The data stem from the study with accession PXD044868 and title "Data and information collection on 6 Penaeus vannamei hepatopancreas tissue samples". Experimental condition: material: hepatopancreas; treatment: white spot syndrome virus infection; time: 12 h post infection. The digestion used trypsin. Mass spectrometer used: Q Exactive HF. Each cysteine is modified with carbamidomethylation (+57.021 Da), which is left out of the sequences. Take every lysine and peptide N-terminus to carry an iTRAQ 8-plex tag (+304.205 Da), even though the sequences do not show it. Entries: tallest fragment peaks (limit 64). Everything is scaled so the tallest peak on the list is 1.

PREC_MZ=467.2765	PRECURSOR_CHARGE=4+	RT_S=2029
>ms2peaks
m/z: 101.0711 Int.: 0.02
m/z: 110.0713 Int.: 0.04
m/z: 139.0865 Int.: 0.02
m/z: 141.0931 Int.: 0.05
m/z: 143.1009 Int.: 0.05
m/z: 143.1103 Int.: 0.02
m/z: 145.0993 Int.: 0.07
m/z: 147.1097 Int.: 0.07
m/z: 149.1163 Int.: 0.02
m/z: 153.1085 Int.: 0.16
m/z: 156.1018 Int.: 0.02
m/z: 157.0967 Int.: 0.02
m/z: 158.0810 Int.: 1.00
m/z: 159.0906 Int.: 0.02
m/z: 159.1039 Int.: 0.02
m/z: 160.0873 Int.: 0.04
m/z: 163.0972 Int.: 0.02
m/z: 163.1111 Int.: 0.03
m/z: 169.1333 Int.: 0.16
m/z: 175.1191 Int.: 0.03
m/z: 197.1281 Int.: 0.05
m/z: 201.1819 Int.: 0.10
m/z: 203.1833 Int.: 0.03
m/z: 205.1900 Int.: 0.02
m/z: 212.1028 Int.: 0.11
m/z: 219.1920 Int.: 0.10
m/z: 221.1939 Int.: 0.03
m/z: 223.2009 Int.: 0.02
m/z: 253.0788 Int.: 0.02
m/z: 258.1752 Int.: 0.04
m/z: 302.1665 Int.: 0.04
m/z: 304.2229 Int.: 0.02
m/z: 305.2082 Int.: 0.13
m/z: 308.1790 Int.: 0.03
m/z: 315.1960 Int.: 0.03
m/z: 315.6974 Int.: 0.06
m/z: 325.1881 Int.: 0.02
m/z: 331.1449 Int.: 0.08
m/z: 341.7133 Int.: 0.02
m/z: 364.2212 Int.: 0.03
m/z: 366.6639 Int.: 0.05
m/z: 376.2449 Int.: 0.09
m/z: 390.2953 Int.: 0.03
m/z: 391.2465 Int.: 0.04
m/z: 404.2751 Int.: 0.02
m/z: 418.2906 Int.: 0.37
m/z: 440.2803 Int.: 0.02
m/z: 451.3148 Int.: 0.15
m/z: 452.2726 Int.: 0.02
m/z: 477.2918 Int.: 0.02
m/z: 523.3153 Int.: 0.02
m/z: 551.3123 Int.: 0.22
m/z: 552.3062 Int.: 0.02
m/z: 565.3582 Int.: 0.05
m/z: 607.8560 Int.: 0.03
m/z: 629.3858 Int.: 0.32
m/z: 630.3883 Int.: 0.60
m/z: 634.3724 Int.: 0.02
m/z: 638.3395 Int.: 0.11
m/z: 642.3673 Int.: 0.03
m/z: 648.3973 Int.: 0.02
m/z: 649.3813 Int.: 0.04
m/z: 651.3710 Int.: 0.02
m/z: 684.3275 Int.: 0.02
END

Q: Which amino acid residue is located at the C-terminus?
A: K, that is, lysine.

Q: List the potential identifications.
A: LSEVRPDLSNK [98%]

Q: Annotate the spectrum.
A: 390.2953: a1, 418.2906: b1, 451.3148: y1, 551.3123: b7²⁺, 565.3582: y2, 607.8560: b8²⁺, 634.3724: b3, 642.3673: b9-H2O²⁺, 651.3710: b9²⁺

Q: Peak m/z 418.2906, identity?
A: m/z 418.2906 corresponds to b1, i.e. the first residue (L), charge 1+.